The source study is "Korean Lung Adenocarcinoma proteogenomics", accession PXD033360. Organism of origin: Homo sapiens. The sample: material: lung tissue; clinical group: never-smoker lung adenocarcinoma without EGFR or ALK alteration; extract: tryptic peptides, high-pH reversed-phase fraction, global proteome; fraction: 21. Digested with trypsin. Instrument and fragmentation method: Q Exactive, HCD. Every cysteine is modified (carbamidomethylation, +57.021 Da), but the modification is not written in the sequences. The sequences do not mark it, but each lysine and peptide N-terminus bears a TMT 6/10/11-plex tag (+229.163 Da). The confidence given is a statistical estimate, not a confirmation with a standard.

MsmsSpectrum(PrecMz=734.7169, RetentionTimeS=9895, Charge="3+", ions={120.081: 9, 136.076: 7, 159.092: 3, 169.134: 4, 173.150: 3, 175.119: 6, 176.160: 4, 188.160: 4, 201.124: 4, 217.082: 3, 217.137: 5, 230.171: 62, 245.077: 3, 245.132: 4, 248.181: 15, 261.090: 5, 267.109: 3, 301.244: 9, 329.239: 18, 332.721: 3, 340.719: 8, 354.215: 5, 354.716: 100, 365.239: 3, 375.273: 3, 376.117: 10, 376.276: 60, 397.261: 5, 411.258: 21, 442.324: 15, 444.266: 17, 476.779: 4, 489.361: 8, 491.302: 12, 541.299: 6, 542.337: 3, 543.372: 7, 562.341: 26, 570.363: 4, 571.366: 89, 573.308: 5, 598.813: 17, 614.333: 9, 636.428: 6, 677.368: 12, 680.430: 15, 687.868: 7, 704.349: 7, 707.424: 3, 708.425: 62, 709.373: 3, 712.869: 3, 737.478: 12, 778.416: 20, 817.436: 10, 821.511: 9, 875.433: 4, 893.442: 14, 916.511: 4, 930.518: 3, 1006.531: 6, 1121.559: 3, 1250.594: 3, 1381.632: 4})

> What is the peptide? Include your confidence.
VIEHIMEDLDTN[Deamidated]ADK
Estimated confidence: almost certain

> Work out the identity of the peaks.
y1 +K at 376.276; y2 +D at 491.302; y3 +A at 562.341; y4 +N[Deamidated] at 677.368; y5 +T at 778.416; y6 +D at 893.442; y7 +L at 1006.531; y8 +D at 1121.559; y9 +E at 1250.594; y10 +M at 1381.632; b1 +V at 329.239; b2 +I at 442.324; b3 +E at 571.366; b4 +H at 708.425; b4++ at 354.716; b5 +I at 821.511; b5++ at 411.258; b6++ +M at 476.779; b7++ +E at 541.299; b8++ +D at 598.813; b10++ +LD at 712.869; y6-H2O at 875.433; a1 at 301.244; a3 at 543.372; a4 at 680.430; internal DT at 217.082; internal IM-CO at 217.137; internal ED at 245.077; internal IM at 245.132; internal ME at 261.090; internal EH at 267.109; internal MED at 376.117; cleaved tag at 230.171

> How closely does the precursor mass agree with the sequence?
Calculated m/z 734.7170 implies an error of -0.1 ppm.

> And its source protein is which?
Protein S100-A9 (S100A9, P06702), residues 58 to 72.

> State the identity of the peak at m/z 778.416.
mz=778.416; ion=y5; description=the last 5 residues (TNADK), charge 1+

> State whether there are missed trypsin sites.
No missed sites.